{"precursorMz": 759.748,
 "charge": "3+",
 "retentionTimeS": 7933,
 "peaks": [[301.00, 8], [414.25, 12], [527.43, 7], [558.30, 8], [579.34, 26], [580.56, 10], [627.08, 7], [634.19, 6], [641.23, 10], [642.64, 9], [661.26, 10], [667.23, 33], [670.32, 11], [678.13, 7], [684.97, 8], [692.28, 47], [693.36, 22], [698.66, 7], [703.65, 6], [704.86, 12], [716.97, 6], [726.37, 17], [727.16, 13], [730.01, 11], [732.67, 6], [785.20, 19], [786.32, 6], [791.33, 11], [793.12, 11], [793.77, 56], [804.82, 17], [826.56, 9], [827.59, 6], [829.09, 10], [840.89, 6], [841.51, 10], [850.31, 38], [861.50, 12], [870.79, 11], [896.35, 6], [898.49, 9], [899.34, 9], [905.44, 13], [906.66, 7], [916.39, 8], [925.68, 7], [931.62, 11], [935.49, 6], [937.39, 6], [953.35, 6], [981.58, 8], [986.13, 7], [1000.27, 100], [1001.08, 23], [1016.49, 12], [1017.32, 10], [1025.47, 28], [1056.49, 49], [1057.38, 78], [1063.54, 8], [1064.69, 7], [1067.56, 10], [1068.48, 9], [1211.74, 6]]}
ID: DLAEQLGVKIFSANVIYHLF, 99%
Modifications: none | Calculated monoisotopic mass: 2276.2205 Da | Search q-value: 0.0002 | Protein match: Eukaryotic translation initiation factor 5B (SPAC56F8.03, Q10251) | Location: 900-919 | Neutral mass: 2276.222 Da | Order taken from the database: D1-L2, A3-L6, G7-V8, K9-I10, S12-A13
Annotation:
- 579.34: y4
- 667.23: b18 3+
- 670.32: b6
- 692.28: y5
- 693.36: y5 iso1
- 704.86: b19 3+
- 726.37: y12 2+
- 791.33: y6
- 793.77: b15 2+
- 804.82: y14 2+
- 840.89: b16-H2O 2+
- 850.31: b16 2+
- 905.44: y7
- 931.62: b17 2+
- 937.39: b9-NH3
- 1000.27: b18 2+
- 1025.47: y18 2+
- 1056.49: b19 2+
- 1063.54: y9
- 1067.56: b10

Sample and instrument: Sampled organism(s): Schizosaccharomyces pombe OY26. The protein sample was treated with Asp-N for digestion. Instrument and fragmentation method: LTQ Orbitrap Elite, CID. MS2 resolution: low (0.5 m/z tolerance).